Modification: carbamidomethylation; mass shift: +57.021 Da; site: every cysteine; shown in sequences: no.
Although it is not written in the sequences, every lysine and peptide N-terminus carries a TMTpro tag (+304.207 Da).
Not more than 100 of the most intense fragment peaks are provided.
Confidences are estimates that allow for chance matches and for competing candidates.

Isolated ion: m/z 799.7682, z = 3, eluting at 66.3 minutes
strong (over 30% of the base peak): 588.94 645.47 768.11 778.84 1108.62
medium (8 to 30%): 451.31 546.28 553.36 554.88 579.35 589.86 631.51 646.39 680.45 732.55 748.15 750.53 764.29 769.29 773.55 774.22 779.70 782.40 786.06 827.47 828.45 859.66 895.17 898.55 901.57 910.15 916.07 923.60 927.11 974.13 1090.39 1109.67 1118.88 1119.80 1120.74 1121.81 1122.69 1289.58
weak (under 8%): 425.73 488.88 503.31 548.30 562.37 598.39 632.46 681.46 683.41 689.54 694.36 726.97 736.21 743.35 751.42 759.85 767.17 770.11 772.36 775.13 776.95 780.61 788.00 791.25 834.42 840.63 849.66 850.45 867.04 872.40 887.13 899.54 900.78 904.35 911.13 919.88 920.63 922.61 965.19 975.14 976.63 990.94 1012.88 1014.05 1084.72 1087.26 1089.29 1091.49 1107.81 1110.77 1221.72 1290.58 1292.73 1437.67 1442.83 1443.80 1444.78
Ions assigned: [(451.31, "y1 +K"), (579.35, "y2 +Q"), (680.45, "y3 +T"), (827.47, "y4 +F"), (898.55, "y5 +A"), (1108.62, "y7 +PL"), (554.88, "y7 2+"), (1221.72, "y8 +L"), (1292.73, "y9 +A"), (923.60, "y14 2+"), (683.41, "b3 +SCM"), (782.40, "b4 +V"), (553.36, "b7 2+ +GHE"), (588.94, "b8 2+ +A"), (1289.58, "b9 +L"), (645.47, "b9 2+"), (750.53, "b11 2+ +PL"), (786.06, "b12 2+ +A"), (859.66, "b13 2+ +F"), (910.15, "b14 2+ +T"), (974.13, "b15 2+ +Q"), (562.37, "y2-NH3"), (764.29, "b4-H2O"), (681.46, "y3 isotope"), (828.45, "y4 isotope"), (899.54, "y5 isotope"), (1109.67, "y7 isotope"), (1290.58, "b9 isotope")]
Top candidate: SCMVGHEALPLAFTQK - very strong, 99%
Chemical formula: C94[13C]14H175N23[15N]4O29S2
Calculated mass: 2396.2842 Da
Matched intensity: 46%
Bond coverage: 11 of 15
Measured neutral mass: 2396.283 Da
Peptide ends: one end was not made by the enzyme
Order not shown by the fragments: S1-C2, G5-E7, P10-L11

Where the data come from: The sample was obtained from Homo sapiens. Sample details: material: retina (macular punch inferior to fovea); mixed in multiplex: post-mortem interval 12 h and 18 h, 7 donors; fraction: high pH fraction 32% acetonitrile. The digest was prepared with trypsin. Measured on Orbitrap Eclipse (CID). Fragments were measured at unit resolution, so match them within 0.5 m/z.